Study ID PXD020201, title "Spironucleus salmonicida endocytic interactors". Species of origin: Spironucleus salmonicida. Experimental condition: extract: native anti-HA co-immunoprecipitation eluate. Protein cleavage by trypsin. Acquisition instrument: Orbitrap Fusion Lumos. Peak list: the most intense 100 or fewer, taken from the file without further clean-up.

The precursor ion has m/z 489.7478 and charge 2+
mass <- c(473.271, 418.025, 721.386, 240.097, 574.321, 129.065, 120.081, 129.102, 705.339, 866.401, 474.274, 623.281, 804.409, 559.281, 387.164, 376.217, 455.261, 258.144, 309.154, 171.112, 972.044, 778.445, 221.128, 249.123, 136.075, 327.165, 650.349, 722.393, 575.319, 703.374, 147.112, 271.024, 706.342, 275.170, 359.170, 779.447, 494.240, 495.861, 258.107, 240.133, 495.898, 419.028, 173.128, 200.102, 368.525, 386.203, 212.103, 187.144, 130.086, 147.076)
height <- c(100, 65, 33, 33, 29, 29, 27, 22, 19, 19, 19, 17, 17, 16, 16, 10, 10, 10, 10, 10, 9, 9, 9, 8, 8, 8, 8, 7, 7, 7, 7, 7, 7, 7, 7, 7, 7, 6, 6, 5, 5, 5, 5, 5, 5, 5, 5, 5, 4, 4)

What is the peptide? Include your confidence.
{"EQFTPTQK": "99%"}

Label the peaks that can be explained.
473.271: y4, 721.386: y6, 240.097: b2-18, 574.321: y5, 120.081: immonium F, 129.102: y1-18, 474.274: y4 iso1, 387.164: b3-18, 376.217: y3, 455.261: y4-18, 258.144: y2-17, 309.154: int(PTQ-18), 221.128: int(FT-28), 249.123: int(FT), 327.165: int(PTQ), 722.393: y6 iso1, 575.319: y5 iso1, 703.374: y6-18, 147.112: y1, 275.170: y2, 258.107: b2, 130.086: y1-17

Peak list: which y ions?
y1, y2, y3, y4, y5 and y6.

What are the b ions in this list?
b2.

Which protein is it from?
Spastin (SS50377_10813, V6LWK8), residues 20 to 27.